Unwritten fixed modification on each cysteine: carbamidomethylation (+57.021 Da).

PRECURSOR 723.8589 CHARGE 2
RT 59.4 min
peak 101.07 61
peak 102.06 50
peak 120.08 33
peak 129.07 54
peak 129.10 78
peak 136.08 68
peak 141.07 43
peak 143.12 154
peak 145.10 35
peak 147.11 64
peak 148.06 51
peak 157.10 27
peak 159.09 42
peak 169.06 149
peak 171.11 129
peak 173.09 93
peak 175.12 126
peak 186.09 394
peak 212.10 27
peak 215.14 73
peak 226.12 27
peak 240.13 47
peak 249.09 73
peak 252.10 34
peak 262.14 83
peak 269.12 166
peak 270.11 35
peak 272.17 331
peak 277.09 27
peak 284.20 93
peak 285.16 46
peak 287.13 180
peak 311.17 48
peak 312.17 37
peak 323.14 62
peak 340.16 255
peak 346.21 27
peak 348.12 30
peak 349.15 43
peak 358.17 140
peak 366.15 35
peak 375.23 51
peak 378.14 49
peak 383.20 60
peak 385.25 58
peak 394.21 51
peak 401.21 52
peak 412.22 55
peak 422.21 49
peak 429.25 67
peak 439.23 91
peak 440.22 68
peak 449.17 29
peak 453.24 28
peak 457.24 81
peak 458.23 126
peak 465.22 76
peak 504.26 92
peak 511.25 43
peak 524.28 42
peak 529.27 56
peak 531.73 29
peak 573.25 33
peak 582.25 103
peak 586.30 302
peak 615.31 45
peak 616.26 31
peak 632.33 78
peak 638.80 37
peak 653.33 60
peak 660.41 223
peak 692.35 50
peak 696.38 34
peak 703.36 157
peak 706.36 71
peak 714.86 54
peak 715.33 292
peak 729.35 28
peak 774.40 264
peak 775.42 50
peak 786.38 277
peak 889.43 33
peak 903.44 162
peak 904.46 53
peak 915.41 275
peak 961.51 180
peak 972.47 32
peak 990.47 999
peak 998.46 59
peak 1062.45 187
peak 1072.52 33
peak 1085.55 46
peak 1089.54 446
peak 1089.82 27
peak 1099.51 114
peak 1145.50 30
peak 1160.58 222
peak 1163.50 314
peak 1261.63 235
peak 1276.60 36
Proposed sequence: GQTAVSEAAQEIDK
Match confidence: 99%
Runners-up: none in contention
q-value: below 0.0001 | Precursor neutral mass: 1445.703 Da | Residues whose order the peaks leave open: G1-Q2
Ion assignments: 101.07 = Q immonium, 102.06 = E immonium, 129.10 = y1-18, 145.10 = internal TA-28, 147.11 = y1, 169.06 = b2-17, 173.09 = internal TA, 186.09 = b2, 262.14 = y2, 269.12 = b3-18, 270.11 = b3-17, 287.13 = b3, 340.16 = b4-18, 358.17 = b4, 375.23 = y3, 429.25 = a5, 439.23 = b5-18, 457.24 = b5, 504.26 = y4, 632.33 = y5, 703.36 = y6, 714.86 = precursor-18^2, 774.40 = y7, 903.44 = y8, 990.47 = y9, 1072.52 = y10-17, 1089.54 = y10, 1160.58 = y11, 1261.63 = y12
Likely co-fragmented peptide: GIITM[Oxidation]EAEGAGEPR [z=2] - 171.11 = b2, 175.12 = y1, 272.17 = y2, 284.20 = b3, 401.21 = y3, 458.23 = y4, 529.27 = y5, 586.30 = y6, 715.33 = y7, 786.38 = y8, 915.41 = y9, 1062.45 = y10, 1163.50 = y11

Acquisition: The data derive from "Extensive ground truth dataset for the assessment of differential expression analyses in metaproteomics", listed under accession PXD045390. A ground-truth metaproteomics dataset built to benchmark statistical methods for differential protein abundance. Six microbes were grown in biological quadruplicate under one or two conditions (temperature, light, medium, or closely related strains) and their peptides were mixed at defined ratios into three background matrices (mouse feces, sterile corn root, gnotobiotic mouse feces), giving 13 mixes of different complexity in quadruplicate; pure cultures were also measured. Digestion enzyme: trypsin. The measurements used Orbitrap Exploris 480 as the mass spectrometer and HCD for fragmentation.